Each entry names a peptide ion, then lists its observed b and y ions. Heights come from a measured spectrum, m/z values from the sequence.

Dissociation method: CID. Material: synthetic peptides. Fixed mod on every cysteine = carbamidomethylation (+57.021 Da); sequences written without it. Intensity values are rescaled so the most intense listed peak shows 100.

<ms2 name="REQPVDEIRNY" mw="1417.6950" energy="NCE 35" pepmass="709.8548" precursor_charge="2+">
<Mz>286.151 296.124 347.680 363.182 405.193 414.210 427.704 452.225 454.727 503.254 511.262 562.296 565.309 567.283 610.331 619.318 631.804 694.352 725.358 809.379 854.400 908.447 967.484 1005.500 1123.585 1133.559 1237.628 1262.601</Mz>
<h>5 2 1 1 1 8 1 3 1 1 1 29 72 1 13 10 1 79 100 5 55 1 10 11 1 3 1 4</h>
<ion>"b2" "y2" "y5++" "b6++" "y6++" "b3" "b7++" "y3" "y7++" "y8++" "b4" "b9++" "y4" "y9++" "b5" "b10++" "y10++" "y5" "b6" "y6" "b7" "y7" "b8" "y8" "b9" "y9" "b10" "y10"</ion>
</ms2>

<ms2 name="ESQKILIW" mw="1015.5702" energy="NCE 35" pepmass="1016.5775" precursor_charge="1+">
<Mz>318.181 345.140 473.235 544.349 586.320 672.444 699.404 800.503 812.488 887.535</Mz>
<h>1 1 5 1 20 3 31 1 100 2</h>
<ion>"y2" "b3" "b4" "y4" "b5" "y5" "b6" "y6" "b7" "y7"</ion>
</ms2>

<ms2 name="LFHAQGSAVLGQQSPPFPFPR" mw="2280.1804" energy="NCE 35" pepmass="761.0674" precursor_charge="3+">
<Mz>261.160 272.172 299.161 332.184 398.219 406.706 419.240 429.237 456.240 469.256 472.753 516.293 536.782 541.293 597.314 605.322 629.322 654.336 663.361 669.352 685.864 712.868 735.399 812.405 814.433 857.467 883.455 906.973 911.473 931.981 942.492 944.499 1005.515 1024.557 1054.042 1072.557 1081.579 1084.555 1200.616 1209.637 1257.637 1337.696 1370.722 1424.728</Mz>
<h>1 14 2 2 6 1 4 54 3 2 6 62 5 3 7 16 11 10 12 51 11 100 7 2 2 83 85 1 16 6 3 41 61 10 6 7 9 1 1 4 1 3 1 16</h>
<ion>"b2" "y2" "b5++" "y5++" "b3" "b8++" "y3" "y7++" "b9++" "b4" "y8++" "y4" "y9++" "b11++" "b5" "b12++" "y11++" "b6" "y5" "b13++" "y12++" "b14++" "y13++" "b8" "y15++" "y7" "b17++" "y17++" "b9" "b18++" "y18++" "y8" "b19++" "b10" "b20++" "y9" "b11" "y20++" "y10" "b12" "y11" "b13" "y12" "b14"</ion>
</ms2>

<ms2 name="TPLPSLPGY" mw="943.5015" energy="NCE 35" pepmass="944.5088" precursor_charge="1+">
<Mz>312.192 336.155 409.245 449.239 496.277 536.271 609.361 633.324 706.413 746.408 763.435 843.461</Mz>
<h>6 41 2 11 7 1 100 92 2 28 10 3</h>
<ion>"b3" "y3" "b4" "y4" "b5" "y5" "b6" "y6" "b7" "y7" "b8" "y8"</ion>
</ms2>